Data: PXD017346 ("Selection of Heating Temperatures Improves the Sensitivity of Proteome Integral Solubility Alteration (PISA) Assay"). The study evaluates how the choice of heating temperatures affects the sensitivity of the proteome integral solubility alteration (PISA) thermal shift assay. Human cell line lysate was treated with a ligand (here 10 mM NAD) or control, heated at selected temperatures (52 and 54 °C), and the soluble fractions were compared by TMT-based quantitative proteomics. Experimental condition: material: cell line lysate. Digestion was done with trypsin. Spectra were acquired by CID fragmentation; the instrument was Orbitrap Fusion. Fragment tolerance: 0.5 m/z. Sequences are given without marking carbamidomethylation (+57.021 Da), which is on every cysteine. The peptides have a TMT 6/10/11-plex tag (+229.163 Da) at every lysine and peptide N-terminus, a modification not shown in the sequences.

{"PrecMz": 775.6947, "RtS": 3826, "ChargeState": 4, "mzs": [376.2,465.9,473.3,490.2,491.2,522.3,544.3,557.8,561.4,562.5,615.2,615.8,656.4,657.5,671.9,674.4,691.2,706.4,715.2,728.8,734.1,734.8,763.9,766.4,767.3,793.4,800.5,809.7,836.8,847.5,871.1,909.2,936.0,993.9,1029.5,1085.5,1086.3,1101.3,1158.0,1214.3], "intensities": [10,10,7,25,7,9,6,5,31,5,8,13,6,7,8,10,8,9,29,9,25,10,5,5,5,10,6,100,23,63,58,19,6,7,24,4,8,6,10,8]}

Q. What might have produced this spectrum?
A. AEIIHHLADLLTDQRDEILLANK
P(correct): 0.99

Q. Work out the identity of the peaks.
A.
- 376.2: y1
- 465.9: b6^2
- 473.3: y2-NH3
- 490.2: y2
- 491.2: y2 M+1
- 522.3: b7^2
- 544.3: y3-NH3
- 557.8: b8^2
- 561.4: y3
- 562.5: y3 M+1
- 671.9: b10^2
- 674.4: y4
- 728.8: b11^2
- 734.1: b17^3
- 793.4: b5
- 836.8: b13^2
- 871.1: b21^3
- 936.0: y14^2
- 1029.5: y7 or y16^2
- 1085.5: y17^2